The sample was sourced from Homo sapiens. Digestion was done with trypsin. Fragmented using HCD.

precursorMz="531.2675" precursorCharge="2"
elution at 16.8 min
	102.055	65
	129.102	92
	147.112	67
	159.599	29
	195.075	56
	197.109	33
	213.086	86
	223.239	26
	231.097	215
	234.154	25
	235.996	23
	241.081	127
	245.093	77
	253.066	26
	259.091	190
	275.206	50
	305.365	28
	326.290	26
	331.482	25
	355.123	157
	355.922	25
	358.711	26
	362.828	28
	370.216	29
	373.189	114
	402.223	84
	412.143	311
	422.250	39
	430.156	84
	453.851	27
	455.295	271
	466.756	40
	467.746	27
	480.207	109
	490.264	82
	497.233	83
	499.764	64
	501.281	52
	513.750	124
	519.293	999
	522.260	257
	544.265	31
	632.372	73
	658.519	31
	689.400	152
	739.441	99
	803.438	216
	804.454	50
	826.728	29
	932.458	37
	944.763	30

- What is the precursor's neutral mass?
  A neutral mass of 1060.520 Da follows from (m/z − 1.00728) × 2.

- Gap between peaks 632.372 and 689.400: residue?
  Gap of 57.028 observed, consistent with residue mass 57.021 for glycine (G).

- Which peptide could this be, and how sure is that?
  {"EENGIPM(+15.99)KK": "99%"}

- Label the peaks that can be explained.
  102.06 = a1, 129.10 = y1-18, 147.11 = y1, 231.10 = a2, 241.08 = b2-18, 245.09 = PM(+15.99) internal, 259.09 = b2, 275.21 = y2, 355.12 = b3-18, 373.19 = PM(+15.99)K internal, 402.22 = y7^2, 412.14 = b4-18, 430.16 = b4, 455.30 = y4-64, 501.28 = y4-18, 519.29 = y4, 522.26 = precursor-18^2, 632.37 = y5, 689.40 = y6, 739.44 = y7-64, 803.44 = y7

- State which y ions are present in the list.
  y1, y2, y4, y5, y6 and y7.

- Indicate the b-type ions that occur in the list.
  b2 and b4.

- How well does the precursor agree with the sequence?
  -1.7 ppm, based on a calculated m/z of 531.2684.